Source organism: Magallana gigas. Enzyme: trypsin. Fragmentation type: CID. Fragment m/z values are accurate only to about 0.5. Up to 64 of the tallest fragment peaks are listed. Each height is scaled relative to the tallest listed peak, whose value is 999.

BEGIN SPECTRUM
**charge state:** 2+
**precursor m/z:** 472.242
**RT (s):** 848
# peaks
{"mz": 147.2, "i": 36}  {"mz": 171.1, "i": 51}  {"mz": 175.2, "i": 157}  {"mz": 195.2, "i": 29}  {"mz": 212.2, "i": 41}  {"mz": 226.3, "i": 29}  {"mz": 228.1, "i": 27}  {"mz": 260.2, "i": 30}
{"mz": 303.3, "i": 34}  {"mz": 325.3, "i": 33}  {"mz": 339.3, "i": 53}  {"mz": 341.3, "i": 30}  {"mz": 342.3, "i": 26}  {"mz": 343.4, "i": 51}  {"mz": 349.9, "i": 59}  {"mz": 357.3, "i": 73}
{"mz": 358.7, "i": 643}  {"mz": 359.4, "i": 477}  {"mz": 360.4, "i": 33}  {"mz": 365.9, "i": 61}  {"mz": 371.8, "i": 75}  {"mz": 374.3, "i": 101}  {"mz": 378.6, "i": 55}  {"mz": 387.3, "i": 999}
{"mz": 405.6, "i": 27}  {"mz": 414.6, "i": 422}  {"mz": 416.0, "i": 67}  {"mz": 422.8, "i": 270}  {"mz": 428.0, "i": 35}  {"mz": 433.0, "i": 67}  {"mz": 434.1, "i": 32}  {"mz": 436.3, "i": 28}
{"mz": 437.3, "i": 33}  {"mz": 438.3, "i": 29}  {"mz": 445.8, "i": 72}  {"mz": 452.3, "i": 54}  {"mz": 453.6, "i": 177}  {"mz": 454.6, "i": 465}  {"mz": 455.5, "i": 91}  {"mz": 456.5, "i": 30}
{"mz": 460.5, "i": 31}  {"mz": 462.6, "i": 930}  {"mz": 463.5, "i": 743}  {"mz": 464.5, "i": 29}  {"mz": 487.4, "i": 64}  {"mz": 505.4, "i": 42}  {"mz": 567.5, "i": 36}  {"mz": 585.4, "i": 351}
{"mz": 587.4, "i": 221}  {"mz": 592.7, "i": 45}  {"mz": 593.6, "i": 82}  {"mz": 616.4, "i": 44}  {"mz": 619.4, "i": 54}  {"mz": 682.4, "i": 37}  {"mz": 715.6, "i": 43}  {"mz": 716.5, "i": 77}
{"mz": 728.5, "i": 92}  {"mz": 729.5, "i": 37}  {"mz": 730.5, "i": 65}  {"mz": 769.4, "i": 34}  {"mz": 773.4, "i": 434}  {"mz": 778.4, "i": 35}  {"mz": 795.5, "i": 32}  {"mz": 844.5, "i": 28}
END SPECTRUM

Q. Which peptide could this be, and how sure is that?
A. VAGPNMAQR
Confidence: 99%
Runners-up: none

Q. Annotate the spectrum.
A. {"387.3": "y7++", "358.7": "y6++", "773.4": "y7", "422.8": "y8++", "175.2": "y1", "374.3": "y3", "716.5": "y6", "357.3": "y3-NH3", "619.4": "y5", "171.1": "b2", "505.4": "y4", "303.3": "y2", "769.4": "b8", "325.3": "b4", "844.5": "y8", "228.1": "b3"}

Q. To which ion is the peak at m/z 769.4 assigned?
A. For m/z 769.4, the assignment is b8: the first 8 residues (VAGPNMAQ), charge 1+.

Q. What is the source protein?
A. Acyl-CoA dehydrogenase family member 10 (CGI_10016329, K1PQB4), residues 1000 to 1008 (shared; other genes: 5).

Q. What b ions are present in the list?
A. b2, b3, b4 and b8.